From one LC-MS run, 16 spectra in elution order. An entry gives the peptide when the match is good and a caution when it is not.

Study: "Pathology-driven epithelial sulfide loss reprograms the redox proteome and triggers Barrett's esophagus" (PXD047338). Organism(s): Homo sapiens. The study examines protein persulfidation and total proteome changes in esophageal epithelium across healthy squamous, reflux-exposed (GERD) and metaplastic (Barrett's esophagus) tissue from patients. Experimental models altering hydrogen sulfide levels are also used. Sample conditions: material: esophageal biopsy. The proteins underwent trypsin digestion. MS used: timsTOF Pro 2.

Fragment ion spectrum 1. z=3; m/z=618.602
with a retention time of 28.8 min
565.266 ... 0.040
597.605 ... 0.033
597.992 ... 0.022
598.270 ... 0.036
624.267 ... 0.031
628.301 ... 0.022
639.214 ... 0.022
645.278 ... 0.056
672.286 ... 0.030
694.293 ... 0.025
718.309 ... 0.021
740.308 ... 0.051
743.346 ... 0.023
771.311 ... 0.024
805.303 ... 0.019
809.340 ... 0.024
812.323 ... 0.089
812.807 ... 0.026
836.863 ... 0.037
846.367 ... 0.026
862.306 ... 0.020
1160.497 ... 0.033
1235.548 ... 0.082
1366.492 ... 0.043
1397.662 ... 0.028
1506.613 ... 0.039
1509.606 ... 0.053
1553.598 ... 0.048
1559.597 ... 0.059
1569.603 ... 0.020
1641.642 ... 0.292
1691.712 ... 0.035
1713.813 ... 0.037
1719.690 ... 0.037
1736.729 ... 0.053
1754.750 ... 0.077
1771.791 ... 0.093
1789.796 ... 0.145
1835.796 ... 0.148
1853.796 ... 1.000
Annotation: y5 565.266; y13 1641.642; y14 1754.750; b9 1160.497; b10++ 645.278; y13-H2O++ 812.323; y13-NH3++ 812.807; y14-H2O 1736.729; b11-NH3++ 672.286; precursor 1853.796
Proposed sequence: VLSEMREQYEAM[+15.9949]AEK, carrying an aluminium ion in place of three protons (+23.958 Da) at an undetermined site
Probability correct: 0.30

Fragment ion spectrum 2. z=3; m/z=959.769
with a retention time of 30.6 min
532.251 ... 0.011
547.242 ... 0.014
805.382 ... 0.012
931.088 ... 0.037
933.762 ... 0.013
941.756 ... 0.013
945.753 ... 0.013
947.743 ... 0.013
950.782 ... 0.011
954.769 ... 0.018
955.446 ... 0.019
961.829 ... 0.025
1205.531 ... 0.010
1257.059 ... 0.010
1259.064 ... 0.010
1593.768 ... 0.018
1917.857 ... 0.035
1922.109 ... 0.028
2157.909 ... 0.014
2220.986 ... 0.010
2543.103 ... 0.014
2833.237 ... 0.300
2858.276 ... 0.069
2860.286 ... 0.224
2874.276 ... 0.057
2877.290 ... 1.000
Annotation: y4 547.242; y20-H2O 2157.909; y24-H2O 2543.103; precursor 2877.290
Proposed sequence: SQTSQAVTGGHTQIQAGSHTETVEQDR, carrying an aluminium ion in place of three protons (+23.958 Da) at an undetermined site
Probability correct: 0.40

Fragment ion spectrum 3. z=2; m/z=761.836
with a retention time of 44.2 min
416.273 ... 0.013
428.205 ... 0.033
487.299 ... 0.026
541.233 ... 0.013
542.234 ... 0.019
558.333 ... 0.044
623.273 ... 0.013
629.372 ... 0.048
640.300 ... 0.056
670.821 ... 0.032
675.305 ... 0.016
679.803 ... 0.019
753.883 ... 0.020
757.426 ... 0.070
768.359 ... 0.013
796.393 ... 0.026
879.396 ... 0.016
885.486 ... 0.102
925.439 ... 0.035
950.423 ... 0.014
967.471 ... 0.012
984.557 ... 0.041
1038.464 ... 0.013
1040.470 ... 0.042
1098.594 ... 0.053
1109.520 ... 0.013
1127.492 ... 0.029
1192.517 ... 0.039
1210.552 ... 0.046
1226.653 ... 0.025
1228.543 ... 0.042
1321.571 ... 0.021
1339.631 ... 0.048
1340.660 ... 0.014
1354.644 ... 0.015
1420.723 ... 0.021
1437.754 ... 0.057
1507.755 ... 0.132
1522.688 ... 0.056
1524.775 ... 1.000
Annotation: b6 640.300; b8 796.393; b9 925.439; b10 1040.470; b11 1127.492; b12 1228.543; b6-NH3 623.273; b12-H2O 1210.552
Proposed sequence: SSPRPDGVEDSTEF
Probability correct: 0.90
Formula: C63H95N17O27
Theoretical neutral mass: 1521.6583 Da
Intensity explained: 12%

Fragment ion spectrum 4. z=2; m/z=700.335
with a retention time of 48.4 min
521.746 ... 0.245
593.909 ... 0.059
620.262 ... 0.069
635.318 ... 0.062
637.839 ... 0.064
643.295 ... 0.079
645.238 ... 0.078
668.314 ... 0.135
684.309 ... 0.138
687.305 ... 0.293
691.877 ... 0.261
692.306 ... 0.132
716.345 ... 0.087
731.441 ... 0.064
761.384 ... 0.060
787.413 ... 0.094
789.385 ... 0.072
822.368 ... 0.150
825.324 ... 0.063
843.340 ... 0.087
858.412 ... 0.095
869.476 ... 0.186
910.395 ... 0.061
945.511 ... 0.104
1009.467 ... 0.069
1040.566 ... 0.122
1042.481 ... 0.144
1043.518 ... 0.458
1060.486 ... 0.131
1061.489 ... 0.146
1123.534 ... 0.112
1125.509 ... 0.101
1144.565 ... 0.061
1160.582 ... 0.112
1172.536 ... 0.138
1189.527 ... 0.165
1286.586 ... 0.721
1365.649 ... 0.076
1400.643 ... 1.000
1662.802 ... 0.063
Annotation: y6 716.345; y8 858.412; y9 1060.486; y10 1189.527; y11 1286.586; y9-H2O 1042.481; y9-H2O++ 521.746; b8-H2O 910.395; y9 isotope 1061.489
Proposed sequence: LPEW[+15.9949]AADEPVEK
Probability correct: 0.40

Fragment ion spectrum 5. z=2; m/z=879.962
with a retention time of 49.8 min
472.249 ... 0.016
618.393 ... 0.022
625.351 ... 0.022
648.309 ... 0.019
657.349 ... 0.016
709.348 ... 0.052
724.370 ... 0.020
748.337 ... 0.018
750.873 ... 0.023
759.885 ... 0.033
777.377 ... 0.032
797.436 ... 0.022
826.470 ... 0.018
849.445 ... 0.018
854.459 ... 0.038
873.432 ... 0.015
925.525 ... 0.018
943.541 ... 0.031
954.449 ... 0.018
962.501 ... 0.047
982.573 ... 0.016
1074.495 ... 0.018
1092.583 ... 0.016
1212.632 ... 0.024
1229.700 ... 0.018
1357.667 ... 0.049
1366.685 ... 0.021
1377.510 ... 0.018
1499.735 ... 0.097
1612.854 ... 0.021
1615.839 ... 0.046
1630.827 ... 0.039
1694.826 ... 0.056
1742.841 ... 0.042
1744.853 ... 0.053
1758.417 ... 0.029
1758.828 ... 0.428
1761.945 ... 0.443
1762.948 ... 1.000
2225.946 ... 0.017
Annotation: no ion series assigned
Proposed sequence: none found

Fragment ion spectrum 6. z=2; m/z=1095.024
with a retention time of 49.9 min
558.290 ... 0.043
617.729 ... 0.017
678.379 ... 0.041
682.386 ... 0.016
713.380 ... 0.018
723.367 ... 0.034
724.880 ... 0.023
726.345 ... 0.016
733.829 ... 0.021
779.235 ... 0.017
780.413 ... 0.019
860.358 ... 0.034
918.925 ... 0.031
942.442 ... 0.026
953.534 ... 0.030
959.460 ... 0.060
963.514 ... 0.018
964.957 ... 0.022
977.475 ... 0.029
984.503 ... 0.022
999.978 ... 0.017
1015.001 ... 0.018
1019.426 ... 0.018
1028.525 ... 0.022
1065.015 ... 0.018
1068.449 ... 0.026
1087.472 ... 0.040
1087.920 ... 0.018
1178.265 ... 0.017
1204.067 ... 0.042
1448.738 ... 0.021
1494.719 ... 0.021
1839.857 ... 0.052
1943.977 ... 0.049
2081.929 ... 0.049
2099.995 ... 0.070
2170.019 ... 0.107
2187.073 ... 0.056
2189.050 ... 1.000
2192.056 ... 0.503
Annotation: y7 713.380; y21 1943.977; b9 860.358; b10 959.460; b22++ 1015.001; b23 2099.995; b10-NH3 942.442; precursor 2189.050
Proposed sequence: SSAQLSDGNVGSGATGSRPEGLAA
Probability correct: 0.45

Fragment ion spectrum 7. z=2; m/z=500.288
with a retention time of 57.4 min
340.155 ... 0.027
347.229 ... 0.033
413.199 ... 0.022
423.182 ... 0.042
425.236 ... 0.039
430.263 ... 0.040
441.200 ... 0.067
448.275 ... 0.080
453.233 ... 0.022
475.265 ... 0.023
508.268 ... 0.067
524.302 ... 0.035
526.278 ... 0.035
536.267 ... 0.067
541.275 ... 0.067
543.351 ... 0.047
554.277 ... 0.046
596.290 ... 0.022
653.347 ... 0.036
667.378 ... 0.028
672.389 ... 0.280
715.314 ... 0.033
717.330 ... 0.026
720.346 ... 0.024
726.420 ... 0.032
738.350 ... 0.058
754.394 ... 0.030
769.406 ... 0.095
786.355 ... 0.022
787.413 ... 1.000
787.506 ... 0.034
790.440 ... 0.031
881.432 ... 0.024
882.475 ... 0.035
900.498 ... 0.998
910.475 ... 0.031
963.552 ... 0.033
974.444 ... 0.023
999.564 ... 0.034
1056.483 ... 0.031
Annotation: y3 347.229; y4 448.275; y6 672.389; y7 787.413; y8 900.498; b6 653.347; y4-H2O 430.263; y5-H2O 543.351; y7-H2O 769.406; precursor 999.564; LDE[-18.0106]L internal 453.233
Proposed sequence: VLDE[-18.0106]LTLSK
Probability correct: 0.40
Runners-up: VLDELT[-18.0106]LSK (0.35)
The fragments leave the site open.

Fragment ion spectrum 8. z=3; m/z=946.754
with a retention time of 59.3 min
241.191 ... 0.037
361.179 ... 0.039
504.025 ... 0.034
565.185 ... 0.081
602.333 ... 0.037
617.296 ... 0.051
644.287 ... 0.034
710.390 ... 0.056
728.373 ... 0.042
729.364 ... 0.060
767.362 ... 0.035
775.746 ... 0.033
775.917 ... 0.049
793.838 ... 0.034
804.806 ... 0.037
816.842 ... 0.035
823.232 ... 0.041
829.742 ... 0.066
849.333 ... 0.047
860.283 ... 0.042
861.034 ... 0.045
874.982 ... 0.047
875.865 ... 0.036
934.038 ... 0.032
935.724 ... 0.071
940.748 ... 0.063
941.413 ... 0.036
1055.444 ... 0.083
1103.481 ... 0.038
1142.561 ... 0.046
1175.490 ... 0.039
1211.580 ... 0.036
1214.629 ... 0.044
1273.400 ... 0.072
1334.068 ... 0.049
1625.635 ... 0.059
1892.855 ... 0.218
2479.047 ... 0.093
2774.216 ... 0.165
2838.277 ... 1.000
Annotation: y5 617.296; y13 1625.635; b10 1142.561; b21 2479.047; y13-NH3++ 804.806; precursor-H2O+++ 940.748
Proposed sequence: ELRETVGDLEAMNEM[+31.9898]NDELQENAR
Probability correct: 0.25
Runners-up: ELRETVGDLEAM[+31.9898]NEMNDELQENAR (0.10)
The fragments leave the site open.

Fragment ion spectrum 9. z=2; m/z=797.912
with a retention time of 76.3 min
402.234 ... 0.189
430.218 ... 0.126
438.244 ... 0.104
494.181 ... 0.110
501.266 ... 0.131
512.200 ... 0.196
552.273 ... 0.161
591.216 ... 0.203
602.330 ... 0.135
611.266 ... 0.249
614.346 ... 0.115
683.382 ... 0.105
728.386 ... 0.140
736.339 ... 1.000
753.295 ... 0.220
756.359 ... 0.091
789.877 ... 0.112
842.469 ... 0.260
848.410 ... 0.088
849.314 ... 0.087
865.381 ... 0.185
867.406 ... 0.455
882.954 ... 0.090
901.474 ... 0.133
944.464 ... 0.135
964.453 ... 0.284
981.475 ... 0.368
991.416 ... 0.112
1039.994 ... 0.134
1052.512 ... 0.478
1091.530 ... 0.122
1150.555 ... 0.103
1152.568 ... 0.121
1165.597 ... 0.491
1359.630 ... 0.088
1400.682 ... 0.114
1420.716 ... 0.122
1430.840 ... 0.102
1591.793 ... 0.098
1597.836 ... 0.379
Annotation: y4 552.273; y7 981.475; y8 1052.512; y9 1165.597; b7 614.346; b8 728.386; y7-NH3 964.453
Proposed sequence: AASSLLANLW[+15.9949]QYNK
Probability correct: 0.40

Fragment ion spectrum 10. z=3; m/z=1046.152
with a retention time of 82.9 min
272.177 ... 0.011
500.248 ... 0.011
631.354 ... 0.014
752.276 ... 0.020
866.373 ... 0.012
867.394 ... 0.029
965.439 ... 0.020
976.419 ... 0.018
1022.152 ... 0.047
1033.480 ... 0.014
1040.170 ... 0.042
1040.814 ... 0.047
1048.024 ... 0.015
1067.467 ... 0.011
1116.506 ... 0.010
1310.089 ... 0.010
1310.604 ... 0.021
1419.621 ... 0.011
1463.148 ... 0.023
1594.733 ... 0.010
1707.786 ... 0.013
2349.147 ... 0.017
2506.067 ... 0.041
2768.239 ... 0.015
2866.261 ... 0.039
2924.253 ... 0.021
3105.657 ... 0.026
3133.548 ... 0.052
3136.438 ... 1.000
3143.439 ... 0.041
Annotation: y2 272.177; y15 1594.733; y16 1707.786; y24 2506.067; y25++ 1310.089; y28 2924.253; b6 631.354; b5-H2O 500.248; precursor 3136.438
Proposed sequence: VLSAM[+15.9949]INSNDDN[-17.0265]GVLAGNWSGTYTGGRDPR
Probability correct: 0.10
Runners-up: VLSAM[+15.9949]INSN[-17.0265]DDNGVLAGNWSGTYTGGRDPR (0.10); VLSAM[+15.9949]IN[-17.0265]SNDDNGVLAGNWSGTYTGGRDPR (0.10)
The fragments leave the site open.

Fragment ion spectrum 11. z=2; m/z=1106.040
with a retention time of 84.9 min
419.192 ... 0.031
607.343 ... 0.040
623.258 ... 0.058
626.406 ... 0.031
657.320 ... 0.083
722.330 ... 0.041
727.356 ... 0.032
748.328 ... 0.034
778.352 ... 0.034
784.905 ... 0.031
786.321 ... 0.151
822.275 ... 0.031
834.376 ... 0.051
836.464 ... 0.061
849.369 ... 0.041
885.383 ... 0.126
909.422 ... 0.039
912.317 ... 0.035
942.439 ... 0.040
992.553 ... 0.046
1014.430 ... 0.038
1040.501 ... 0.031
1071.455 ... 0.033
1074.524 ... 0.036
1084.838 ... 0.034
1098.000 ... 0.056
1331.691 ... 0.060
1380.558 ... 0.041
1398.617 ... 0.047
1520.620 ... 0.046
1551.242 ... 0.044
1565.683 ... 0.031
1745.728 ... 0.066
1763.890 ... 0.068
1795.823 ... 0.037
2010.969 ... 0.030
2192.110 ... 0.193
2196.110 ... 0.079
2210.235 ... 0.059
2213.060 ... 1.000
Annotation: y5 607.343; y8 836.464; y10 992.553; y19 2010.969; y20-H2O++ 1040.501
Proposed sequence: LSAASTW[+15.9949]LEDEGVGATTVM[+15.9949]LK
Probability correct: 0.30

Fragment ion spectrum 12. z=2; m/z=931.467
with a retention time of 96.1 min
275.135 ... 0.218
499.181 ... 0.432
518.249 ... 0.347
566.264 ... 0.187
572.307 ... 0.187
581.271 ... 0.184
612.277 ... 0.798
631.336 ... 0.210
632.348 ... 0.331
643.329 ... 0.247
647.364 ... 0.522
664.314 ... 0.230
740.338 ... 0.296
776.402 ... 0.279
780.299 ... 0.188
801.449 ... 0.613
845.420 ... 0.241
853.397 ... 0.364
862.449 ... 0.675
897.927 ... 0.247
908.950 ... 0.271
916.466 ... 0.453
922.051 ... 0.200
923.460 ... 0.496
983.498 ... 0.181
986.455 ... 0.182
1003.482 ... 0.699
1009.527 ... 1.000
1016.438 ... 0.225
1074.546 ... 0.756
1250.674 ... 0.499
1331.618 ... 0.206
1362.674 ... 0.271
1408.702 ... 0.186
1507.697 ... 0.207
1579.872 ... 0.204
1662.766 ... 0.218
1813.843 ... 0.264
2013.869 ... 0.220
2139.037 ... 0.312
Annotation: y7 647.364; y9 862.449; y10 1009.527; y12 1250.674; b4 499.181; b5 612.277; b6 740.338; b7 853.397; y9-NH3 845.420
Proposed sequence: YTM[+31.9898]ALQIFSQGGISSVK
Probability correct: 0.35

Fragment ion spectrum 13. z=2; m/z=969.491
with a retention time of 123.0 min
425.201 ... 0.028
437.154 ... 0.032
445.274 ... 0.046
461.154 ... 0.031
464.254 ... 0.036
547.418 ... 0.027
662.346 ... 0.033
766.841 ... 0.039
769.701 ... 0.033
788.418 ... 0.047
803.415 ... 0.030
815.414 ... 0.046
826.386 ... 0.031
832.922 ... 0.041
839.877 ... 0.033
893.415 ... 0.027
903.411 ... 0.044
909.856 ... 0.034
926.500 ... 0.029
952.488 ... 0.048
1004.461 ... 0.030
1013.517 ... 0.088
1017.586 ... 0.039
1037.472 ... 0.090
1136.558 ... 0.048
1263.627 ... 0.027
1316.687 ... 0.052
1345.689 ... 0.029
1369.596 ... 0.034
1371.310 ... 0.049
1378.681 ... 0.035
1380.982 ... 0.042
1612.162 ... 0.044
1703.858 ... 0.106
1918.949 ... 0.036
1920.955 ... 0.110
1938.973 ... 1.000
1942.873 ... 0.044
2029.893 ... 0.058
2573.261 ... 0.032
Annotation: y4 445.274; y7 826.386; y9 1037.472; b7 788.418; y12-NH3 1345.689; y14-NH3++ 803.415
Proposed sequence: DLSM[+15.9949]IVLLPNEIDGLQK plus an aluminium ion in place of three protons (+23.958 Da), site not determined
Probability correct: 0.40

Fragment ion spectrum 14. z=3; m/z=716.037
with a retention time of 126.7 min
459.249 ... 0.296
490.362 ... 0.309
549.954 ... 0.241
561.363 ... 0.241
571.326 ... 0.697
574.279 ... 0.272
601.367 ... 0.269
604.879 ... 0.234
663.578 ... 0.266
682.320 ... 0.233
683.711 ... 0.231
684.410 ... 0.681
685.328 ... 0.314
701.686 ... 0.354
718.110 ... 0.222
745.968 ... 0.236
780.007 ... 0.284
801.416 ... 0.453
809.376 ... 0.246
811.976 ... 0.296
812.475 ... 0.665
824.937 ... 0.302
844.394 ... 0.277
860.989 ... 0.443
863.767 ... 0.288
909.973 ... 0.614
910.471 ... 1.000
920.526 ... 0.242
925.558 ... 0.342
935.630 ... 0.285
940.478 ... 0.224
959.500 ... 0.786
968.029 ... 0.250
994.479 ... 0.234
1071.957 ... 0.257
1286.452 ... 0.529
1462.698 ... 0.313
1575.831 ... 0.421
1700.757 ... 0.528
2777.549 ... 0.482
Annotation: y4 571.326; y5 684.410; y6 812.475; y7 925.558; y15++ 909.973; y16++ 959.500; b13 1462.698; y15-H3PO4++ 860.989; y17-H3PO4++ 968.029; y15++ isotope 910.471
Proposed sequence: LDVFARPAS[+79.9663]PSLQLLPWR
Probability correct: 0.60
Runners-up: LDVFARPASPS[+79.9663]LQLLPWR (0.20)
The fragments leave the site open.

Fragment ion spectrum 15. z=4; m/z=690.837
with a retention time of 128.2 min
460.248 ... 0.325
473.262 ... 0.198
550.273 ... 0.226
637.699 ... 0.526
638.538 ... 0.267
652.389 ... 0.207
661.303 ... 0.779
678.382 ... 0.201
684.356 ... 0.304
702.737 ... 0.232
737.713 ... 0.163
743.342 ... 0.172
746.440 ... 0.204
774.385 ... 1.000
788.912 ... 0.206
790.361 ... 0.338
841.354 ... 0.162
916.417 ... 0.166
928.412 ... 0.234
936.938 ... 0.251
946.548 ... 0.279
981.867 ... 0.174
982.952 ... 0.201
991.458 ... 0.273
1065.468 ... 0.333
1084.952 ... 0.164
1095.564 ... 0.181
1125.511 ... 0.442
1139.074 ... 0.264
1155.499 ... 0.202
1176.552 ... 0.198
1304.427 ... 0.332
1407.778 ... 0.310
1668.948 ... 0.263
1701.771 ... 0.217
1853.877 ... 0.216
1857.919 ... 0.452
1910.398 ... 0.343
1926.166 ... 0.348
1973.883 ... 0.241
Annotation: no ion series assigned
Proposed sequence: none found

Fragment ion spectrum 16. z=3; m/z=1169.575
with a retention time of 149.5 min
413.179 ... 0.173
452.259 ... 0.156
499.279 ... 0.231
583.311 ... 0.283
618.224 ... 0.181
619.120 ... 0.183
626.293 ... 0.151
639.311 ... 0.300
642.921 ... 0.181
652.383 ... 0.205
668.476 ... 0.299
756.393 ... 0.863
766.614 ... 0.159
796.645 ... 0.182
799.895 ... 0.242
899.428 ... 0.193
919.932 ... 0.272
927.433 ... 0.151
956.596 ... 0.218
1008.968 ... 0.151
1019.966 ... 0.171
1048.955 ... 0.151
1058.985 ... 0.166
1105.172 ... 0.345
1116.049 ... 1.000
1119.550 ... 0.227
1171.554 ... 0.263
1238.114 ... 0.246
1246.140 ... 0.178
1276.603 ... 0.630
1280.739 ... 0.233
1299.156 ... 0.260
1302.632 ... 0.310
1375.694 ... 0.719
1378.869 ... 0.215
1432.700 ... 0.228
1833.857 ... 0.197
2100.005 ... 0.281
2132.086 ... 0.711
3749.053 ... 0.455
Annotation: y7 756.393; y11 1276.603; y12 1375.694; y13 1432.700; y18 2100.005; y20++ 1171.554; b11++ 583.311; b20++ 1116.049; b22++ 1238.114; b23++ 1302.632; y16-NH3++ 919.932; b6-H2O 639.311
Proposed sequence: SAIRDNNPVVVLEN[+0.9840]ELM[+15.9949]YGVPFEFPPEAQSK
Probability correct: 0.70
Runners-up: SAIRDN[+0.9840]NPVVVLENELM[+15.9949]YGVPFEFPPEAQSK (0.05)
The fragments leave the site open.